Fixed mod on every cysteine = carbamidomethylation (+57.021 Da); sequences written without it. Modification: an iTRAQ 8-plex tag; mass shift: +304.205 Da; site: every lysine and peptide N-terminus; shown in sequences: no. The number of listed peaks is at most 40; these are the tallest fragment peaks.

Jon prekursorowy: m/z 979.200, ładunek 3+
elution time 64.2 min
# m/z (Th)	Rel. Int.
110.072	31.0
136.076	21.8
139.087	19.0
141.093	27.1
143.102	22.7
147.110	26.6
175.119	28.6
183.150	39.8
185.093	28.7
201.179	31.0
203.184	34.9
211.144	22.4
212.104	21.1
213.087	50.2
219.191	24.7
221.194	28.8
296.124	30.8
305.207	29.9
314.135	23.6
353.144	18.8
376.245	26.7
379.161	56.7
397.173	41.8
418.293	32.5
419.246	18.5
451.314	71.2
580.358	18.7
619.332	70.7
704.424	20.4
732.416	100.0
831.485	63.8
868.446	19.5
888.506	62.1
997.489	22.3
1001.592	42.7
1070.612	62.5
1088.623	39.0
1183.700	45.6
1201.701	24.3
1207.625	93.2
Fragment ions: 451.314 = y1+ +K; 580.358 = y2+ +E; 868.446 = y4+ +CQ; 997.489 = y5+ +E; 1207.625 = y7+ +PI; 376.245 = b1+ +A; 619.332 = b3+ +EN; 732.416 = b4+ +I; 831.485 = b5+ +V; 888.506 = b6+ +G; 1001.592 = b7+ +L; 1088.623 = b8+ +S; 1201.701 = b9+ +L; 1070.612 = b8-H2O+; 1183.700 = b9-H2O+; 704.424 = a4+; 183.150 = int(LP-CO); 185.093 = int(PD-CO); 211.144 = int(LP); 213.087 = int(PD); 296.124 = int(PDT-H2O); 314.135 = int(PDT)
Assignment: AENIVGLSLPDTTIPIECQEK (prob. 99%)
Modified residues: only the fixed ones
Bonds covered: 13 of 20
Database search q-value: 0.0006
Measured neutral mass: 2934.578 Da
Residues the ladder does not order: E2-N3, P10-I14, P15-I16, C18-Q19

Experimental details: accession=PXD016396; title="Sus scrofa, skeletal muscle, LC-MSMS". Taxon: Sus scrofa domesticus. Conditions of this sample: run type: fraction series; strain: Duroc x Landrace x Large White crossbred; material: longissimus dorsi skeletal muscle; multiplexed diets: control (1.31% lysine), lysine deficiency (0.83% lysine), lysine rescue, pooled reference; fraction: 14. The digest was prepared with trypsin. Measured on Orbitrap Fusion (HCD).